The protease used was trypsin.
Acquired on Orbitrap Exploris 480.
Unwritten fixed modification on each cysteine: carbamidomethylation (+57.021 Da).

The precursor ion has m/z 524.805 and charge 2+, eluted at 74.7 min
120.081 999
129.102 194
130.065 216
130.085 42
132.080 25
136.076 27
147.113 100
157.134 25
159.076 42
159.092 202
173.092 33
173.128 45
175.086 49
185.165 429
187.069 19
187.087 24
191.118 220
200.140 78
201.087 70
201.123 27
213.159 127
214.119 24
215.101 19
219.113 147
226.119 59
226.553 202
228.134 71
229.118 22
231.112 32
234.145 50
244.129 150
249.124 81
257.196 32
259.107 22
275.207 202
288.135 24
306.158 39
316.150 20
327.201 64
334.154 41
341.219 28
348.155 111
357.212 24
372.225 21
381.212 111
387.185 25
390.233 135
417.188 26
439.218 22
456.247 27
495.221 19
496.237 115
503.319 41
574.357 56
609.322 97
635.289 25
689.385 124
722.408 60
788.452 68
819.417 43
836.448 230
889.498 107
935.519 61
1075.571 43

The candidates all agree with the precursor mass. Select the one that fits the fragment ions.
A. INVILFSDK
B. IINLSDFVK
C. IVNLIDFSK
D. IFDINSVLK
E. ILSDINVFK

Result: C, IVNLIDFSK.

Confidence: high
Identified fragments: imm. F at 120.081 | y1-H2O at 129.102 | y1-NH3 at 130.085 | y1 at 147.113 | a2 at 185.165 | internal NL-CO at 200.140 | internal ID-CO at 201.123 | b2 at 213.159 | internal VN at 214.119 | internal NL at 228.134 | internal ID at 229.118 | y2 at 234.145 | b3 at 327.201 | internal NLI at 341.219 | y3 at 381.212 | internal NLID at 456.247 | y4 at 496.237 | y5 at 609.322 | y6 at 722.408 | y7-NH3 at 819.417 | y7 at 836.448 | y8 at 935.519